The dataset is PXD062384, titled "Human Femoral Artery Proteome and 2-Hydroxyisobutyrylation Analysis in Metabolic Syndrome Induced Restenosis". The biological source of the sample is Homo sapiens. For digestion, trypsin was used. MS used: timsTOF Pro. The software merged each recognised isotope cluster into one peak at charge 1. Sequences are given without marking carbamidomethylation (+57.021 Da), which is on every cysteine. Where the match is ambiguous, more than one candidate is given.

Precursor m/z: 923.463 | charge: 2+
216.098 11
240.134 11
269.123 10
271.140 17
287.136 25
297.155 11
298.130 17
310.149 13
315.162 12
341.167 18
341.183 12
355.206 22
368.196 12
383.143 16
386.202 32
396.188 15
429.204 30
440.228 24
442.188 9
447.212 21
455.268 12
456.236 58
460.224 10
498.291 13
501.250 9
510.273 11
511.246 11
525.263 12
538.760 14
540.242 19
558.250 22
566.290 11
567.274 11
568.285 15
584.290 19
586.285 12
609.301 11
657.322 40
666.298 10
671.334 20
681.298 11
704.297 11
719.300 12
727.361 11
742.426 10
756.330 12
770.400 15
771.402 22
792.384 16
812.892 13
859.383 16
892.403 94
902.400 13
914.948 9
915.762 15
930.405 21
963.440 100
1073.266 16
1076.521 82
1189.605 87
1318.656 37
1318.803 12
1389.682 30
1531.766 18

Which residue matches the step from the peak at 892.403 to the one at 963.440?
The match is alanine (A): gap 71.037, residue mass 71.037.

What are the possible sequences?
VSQAAAELLAFCETHAK - 99%

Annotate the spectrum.
y3 (355.206) | y7 (892.403) | y8 (963.440) | y9 (1076.521) | y9++ (538.760) | y10 (1189.605) | y11 (1318.656) | y12 (1389.682) | y14 (1531.766) | b3 (315.162) | b4 (386.202) | b7 (657.322) | b8 (770.400) | b3-H2O (297.155) | b4-H2O (368.196) | b6-H2O (510.273) | b6-NH3 (511.246) | p-NH3++ (914.948) | int. SQ (216.098) | int. SQA-H2O (269.123) | int. QAA (271.140) | int. SQA (287.136)

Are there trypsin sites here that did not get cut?
There are none.